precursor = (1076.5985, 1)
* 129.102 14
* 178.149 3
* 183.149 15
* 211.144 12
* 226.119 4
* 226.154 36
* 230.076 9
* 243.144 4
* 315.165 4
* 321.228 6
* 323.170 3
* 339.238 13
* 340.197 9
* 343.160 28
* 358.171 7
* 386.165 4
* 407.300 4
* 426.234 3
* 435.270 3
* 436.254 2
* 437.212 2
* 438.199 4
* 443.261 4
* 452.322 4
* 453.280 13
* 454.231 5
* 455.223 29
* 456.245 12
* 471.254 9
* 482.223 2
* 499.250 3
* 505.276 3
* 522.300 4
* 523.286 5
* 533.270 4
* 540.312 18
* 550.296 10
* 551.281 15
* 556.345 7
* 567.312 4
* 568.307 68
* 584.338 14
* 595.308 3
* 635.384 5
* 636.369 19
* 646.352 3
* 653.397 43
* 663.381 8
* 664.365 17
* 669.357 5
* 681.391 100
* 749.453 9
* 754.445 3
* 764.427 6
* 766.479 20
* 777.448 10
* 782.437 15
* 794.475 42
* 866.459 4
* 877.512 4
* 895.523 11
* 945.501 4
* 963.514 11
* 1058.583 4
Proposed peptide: LPKNDLITY
How sure: 99%
Mods: none
Calculated monoisotopic mass: 1075.5914 Da
Precursor mass error: -0.1 ppm
Share of listed intensity explained: 77%
Bond coverage: 8 of 8
Precursor neutral mass: 1075.591 Da
Fragment ions:
* 129.102 14 = none
* 178.149 3 = none
* 183.149 15 = a2
* 211.144 12 = b2
* 226.119 4 = none
* 226.154 36 = internal PK
* 230.076 9 = internal ND
* 243.144 4 = internal KN
* 315.165 4 = none
* 321.228 6 = none
* 323.170 3 = none
* 339.238 13 = b3
* 340.197 9 = internal PKN
* 343.160 28 = internal NDL
* 358.171 7 = internal KND
* 386.165 4 = none
* 407.300 4 = none
* 426.234 3 = none
* 435.270 3 = b4-H2O
* 436.254 2 = b4-NH3
* 437.212 2 = none
* 438.199 4 = none
* 443.261 4 = none
* 452.322 4 = none
* 453.280 13 = b4
* 454.231 5 = none
* 455.223 29 = internal PKND
* 456.245 12 = internal NDLI
* 471.254 9 = internal KNDL
* 482.223 2 = none
* 499.250 3 = none
* 505.276 3 = none
* 522.300 4 = none
* 523.286 5 = none
* 533.270 4 = none
* 540.312 18 = a5
* 550.296 10 = b5-H2O
* 551.281 15 = b5-NH3
* 556.345 7 = none
* 567.312 4 = none
* 568.307 68 = b5
* 584.338 14 = none
* 595.308 3 = none
* 635.384 5 = none
* 636.369 19 = none
* 646.352 3 = none
* 653.397 43 = a6
* 663.381 8 = b6-H2O
* 664.365 17 = b6-NH3
* 669.357 5 = none
* 681.391 100 = b6
* 749.453 9 = none
* 754.445 3 = none
* 764.427 6 = none
* 766.479 20 = a7
* 777.448 10 = b7-NH3
* 782.437 15 = none
* 794.475 42 = b7
* 866.459 4 = y7
* 877.512 4 = b8-H2O
* 895.523 11 = b8
* 945.501 4 = y8-H2O
* 963.514 11 = y8
* 1058.583 4 = precursor-H2O

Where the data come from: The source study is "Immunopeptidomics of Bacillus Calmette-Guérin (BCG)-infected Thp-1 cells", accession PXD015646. Sample details: organism: Homo sapiens infected with Mycobacterium bovis BCG; strain: THP-1; material: macrophage-like cells (PMA-differentiated); treatment: infection with BCG-GFP; extract: HLA class I-bound peptides (W6/32 immunoprecipitation); fraction: pooled odd HPLC fractions. Prep note: protease digestion skipped. The instrument was Orbitrap Fusion Lumos.